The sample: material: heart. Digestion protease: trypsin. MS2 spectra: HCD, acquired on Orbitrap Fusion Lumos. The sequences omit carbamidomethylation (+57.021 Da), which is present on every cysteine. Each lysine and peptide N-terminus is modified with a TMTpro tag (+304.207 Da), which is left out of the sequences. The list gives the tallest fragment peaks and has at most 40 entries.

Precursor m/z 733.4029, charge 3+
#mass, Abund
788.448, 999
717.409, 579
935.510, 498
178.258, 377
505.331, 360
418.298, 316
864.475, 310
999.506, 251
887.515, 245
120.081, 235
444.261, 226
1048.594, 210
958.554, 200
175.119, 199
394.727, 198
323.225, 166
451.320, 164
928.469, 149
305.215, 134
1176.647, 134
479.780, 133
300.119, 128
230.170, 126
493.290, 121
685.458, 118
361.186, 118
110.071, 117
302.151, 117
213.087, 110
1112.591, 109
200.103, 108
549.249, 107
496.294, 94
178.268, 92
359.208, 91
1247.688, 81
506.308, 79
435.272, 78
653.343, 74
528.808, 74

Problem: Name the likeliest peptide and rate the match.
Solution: LSPDAVAQLAFQM(ox)AFLR (confident, 99%)

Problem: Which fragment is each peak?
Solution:
- 175.119: y(1)
- 435.272: y(3)
- 506.308: y(4)
- 653.343: y(5)
- 928.469: y(7)
- 999.506: y(8)
- 1112.591: y(9)
- 418.298: b(1)
- 505.331: b(2)
- 717.409: b(4)
- 788.448: b(5)
- 887.515: b(6)
- 958.554: b(7)
- 864.475: y(7)-CH4SO
- 935.510: y(8)-CH4SO
- 1048.594: y(9)-CH4SO
- 1176.647: y(10)-CH4SO
- 1247.688: y(11)-CH4SO
- 200.103: internal AQ
- 213.087: internal PD
- 300.119: internal SPD
- 120.081: F immonium
- 305.215: cleaved tag

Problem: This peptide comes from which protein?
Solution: Carnitine O-palmitoyltransferase 2, mitochondrial (Cpt2, P52825), residues 461 to 477.

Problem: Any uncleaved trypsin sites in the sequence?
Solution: No, none.

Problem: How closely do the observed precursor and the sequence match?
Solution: From the calculated m/z, 733.4036, an error of -1.0 ppm follows.